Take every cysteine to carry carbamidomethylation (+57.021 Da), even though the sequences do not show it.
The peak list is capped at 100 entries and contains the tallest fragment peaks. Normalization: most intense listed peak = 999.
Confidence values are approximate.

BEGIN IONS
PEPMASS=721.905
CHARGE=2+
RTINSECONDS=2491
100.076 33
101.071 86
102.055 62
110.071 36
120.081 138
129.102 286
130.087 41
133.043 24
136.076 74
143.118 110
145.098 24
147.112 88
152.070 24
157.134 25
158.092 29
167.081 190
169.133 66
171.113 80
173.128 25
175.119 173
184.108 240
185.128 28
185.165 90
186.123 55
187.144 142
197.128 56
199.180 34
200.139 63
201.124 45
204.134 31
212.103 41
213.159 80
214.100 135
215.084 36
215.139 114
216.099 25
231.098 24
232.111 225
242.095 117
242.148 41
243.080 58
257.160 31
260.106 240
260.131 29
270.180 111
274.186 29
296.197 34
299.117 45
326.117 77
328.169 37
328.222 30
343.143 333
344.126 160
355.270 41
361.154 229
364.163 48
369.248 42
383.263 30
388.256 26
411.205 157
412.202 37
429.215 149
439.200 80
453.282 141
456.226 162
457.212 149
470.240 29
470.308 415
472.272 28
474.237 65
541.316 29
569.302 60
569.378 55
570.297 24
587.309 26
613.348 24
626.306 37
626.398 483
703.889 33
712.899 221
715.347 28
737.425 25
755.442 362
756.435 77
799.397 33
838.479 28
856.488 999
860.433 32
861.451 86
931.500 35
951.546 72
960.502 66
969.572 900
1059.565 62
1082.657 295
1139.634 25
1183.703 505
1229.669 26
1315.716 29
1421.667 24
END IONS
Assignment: QMTILTEGVPVVR
Posterior probability: 99%
Modified residues: none
Calculated mass: 1441.7963 Da
Intensity explained: 65%
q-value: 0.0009
Protein match: Meso-diaminopimelate D-dehydrogenase (HMP0721_2253, E6MJR8)
Protein's organism: Pseudoramibacter alactolyticus
Observed mass: 1441.795 Da
Fragment matches: a1+ at 101.071 | imm(E) at 102.055 | y1-NH3+ at 158.092 | int(VP-CO) at 169.133 | y1+ at 175.119 | int(TI-CO) at 187.144 | int(VP) at 197.128 | int(TI) at 215.139 | int(TE) at 231.098 | a2+ at 232.111 | b2-H2O+ at 242.095 | b2-NH3+ at 243.080 | y2-NH3+ at 257.160 | b2+ at 260.106 | y2+ at 274.186 | int(VPV) at 296.197 | int(TIL) at 328.222 | b3-H2O+ at 343.143 | b3-NH3+ at 344.126 | b3+ at 361.154 | y4-NH3+ at 453.282 | b4-H2O+ at 456.226 | b4-NH3+ at 457.212 | y4+ at 470.308 | b4+ at 474.237 | y5+ at 569.378 | b5-NH3+ at 570.297 | y6+ at 626.398 | precursor-H2O++ at 712.899 | y7-H2O+ at 737.425 | y7+ at 755.442 | b7-H2O+ at 799.397 | y8-H2O+ at 838.479 | y8+ at 856.488 | y9+ at 969.572 | y10+ at 1082.657 | y11+ at 1183.703

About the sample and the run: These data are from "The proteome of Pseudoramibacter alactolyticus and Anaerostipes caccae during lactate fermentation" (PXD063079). Species listed for the study: Anaerostipes caccae and Pseudoramibacter alactolyticus. Sample details: material: cells; time: mid-exponential phase. Cleavage enzyme: trypsin. For these measurements the instrument was Q Exactive and fragmentation was done by HCD.